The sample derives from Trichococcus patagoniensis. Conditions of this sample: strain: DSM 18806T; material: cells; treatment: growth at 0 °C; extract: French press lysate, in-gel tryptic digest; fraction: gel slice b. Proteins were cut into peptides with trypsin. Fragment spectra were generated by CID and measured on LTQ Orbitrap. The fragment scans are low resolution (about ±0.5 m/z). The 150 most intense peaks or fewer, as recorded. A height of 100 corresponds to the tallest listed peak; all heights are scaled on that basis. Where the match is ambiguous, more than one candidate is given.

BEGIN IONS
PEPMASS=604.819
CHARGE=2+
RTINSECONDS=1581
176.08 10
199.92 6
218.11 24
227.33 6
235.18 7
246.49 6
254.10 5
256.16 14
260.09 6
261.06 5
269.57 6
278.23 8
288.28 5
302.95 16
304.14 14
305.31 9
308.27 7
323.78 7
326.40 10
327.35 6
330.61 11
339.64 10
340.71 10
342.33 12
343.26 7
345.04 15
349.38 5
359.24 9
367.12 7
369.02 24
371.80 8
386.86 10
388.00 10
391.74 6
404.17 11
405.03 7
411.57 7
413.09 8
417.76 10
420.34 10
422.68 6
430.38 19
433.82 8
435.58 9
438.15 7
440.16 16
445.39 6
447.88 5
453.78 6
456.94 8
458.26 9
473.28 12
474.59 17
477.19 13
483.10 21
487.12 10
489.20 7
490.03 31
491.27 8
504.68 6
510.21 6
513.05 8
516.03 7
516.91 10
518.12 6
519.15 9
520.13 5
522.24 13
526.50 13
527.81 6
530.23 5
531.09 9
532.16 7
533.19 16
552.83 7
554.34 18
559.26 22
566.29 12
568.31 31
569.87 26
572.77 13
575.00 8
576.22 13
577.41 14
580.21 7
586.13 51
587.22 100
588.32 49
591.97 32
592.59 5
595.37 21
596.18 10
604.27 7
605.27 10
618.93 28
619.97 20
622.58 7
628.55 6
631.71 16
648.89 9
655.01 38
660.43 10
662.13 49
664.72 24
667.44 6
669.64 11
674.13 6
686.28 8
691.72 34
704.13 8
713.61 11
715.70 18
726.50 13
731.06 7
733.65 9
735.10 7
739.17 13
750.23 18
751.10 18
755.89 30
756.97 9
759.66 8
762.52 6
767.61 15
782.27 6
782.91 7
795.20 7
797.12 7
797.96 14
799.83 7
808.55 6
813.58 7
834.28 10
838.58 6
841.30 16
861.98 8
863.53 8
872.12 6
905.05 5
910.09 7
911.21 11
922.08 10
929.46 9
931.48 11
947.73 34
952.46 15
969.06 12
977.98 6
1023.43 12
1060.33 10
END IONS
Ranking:
* ANILAATYSER (0.90)
Modifications: none
Elemental formula: C52H85N15O18
Calculated mass: 1207.6197 Da
Matched intensity: 4%
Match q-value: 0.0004
Protein match: Pyruvate kinase (C8U37_10390, A0A2T5IPF3)
Location: 398-408
Organism: Trichococcus patagoniensis
Precursor neutral mass: 1207.623 Da
Residues whose order the peaks leave open: A1-N2, T7-R11
Fragment assignments:
- y5, 655.01
- y7, 797.12
- y9, 1023.43
- b5, 483.10